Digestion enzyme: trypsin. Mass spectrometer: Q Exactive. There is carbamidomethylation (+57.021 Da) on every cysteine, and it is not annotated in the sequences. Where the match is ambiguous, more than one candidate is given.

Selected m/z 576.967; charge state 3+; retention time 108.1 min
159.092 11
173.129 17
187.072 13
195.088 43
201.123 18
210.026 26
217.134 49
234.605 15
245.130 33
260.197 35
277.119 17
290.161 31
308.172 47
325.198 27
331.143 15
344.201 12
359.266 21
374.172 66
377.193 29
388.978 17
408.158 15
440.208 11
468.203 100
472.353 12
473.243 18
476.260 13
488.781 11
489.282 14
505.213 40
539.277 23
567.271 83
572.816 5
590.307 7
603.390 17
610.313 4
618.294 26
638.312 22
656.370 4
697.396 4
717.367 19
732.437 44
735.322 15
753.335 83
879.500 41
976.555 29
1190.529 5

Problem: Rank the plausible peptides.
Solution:
  HGICVADPFEMIVLK (confident, 99%)

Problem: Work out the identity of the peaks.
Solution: b4 (468.203), b7 (753.335), b5 (567.271), internal PFE (374.172), internal PF-CO (217.134), b3 (308.172), y6 (732.437), b2 (195.088), y7 (879.500), internal PFEM (505.213), y2 (260.197), internal PF (245.130), b3-H2O (290.161), y8 (976.555), internal PFEMI (618.294), a5 (539.277), b6 (638.312), y3 (359.266), internal PFEMIV (717.367), internal EMIV (473.243), y5 (603.390), internal FE (277.119), internal FEM (408.158), b4++ (234.605), internal GIC (331.143), b7-H2O (735.322), internal AD (187.072), y4 (472.353), internal MIV (344.201), y8++ (488.781), a4 (440.208), a6 (610.313)

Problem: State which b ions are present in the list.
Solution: b2, b3, b4, b5, b6 and b7.

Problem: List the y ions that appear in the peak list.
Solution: y2, y3, y4, y5, y6, y7 and y8.

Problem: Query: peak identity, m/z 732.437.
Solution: Identity of m/z 732.437: y6 - the last 6 residues (EMIVLK), charge 1+.

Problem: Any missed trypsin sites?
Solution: No missed sites.